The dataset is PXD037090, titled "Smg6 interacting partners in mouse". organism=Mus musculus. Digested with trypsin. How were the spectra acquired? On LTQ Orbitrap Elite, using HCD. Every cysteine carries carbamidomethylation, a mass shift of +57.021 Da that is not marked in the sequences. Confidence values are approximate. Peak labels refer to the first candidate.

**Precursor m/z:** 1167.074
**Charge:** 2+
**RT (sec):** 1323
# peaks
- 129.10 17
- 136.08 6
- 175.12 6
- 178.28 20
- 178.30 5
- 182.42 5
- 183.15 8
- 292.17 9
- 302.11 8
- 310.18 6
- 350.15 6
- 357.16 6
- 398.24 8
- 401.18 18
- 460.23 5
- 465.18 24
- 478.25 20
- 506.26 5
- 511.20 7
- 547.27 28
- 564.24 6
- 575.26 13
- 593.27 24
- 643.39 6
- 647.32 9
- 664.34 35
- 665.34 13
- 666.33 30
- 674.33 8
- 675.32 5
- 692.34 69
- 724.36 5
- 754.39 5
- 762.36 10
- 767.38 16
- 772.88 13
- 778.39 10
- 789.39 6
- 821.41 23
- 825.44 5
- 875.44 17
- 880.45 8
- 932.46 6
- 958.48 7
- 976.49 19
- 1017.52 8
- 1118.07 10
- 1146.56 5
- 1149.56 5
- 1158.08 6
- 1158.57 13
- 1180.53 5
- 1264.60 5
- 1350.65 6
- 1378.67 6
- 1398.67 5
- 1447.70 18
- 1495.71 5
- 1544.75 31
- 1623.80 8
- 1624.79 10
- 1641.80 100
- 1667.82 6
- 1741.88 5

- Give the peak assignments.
  310.18 -> y2 +YK; 666.33 -> y5 +PMQ; 767.38 -> y6 +T; 880.45 -> y7 +I; 1017.52 -> y8 +H; 1146.56 -> y9 +E; 647.32 -> y10^2 +F; 1350.65 -> y11 +G; 1447.70 -> y12 +P; 724.36 -> y12^2; 1544.75 -> y13 +P; 772.88 -> y13^2; 1641.80 -> y14 +P; 821.41 -> y14^2; 292.17 -> b2 +KY; 478.25 -> b3 +W; 593.27 -> b4 +D; 692.34 -> b5 +V; 789.39 -> b6 +P; 1667.82 -> b14; 129.10 -> y1-H2O; 1623.80 -> y14-H2O; 1624.79 -> y14-NH3; 460.23 -> b3-H2O; 575.26 -> b4-H2O; 674.33 -> b5-H2O; 675.32 -> b5-NH3; 664.34 -> a5; 1158.08 -> p-H2O^2; 1158.57 -> p-NH3^2; 302.11 -> internal WD; 350.15 -> internal YW; 357.16 -> internal PMQ; 401.18 -> internal WDV; 465.18 -> internal YWD; 564.24 -> internal YWDV; 136.08 -> Y immonium

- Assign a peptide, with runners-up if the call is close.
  {"KYWDVPPPGFEHITPMQYK": "almost certain"}

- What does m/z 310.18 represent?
  At m/z 310.18 the ion is y2, which denotes the last 2 residues (YK), charge 1+.

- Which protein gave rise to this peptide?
  Splicing factor U2AF 65 kDa subunit (U2af2, P26369), residues 90 to 108.

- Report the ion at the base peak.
  The peak at m/z 1641.80 comes from y14, that is, the last 14 residues (PPPGFEHITPMQYK), charge 1+.

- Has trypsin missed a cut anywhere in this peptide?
  Count: 1. Location: after K1.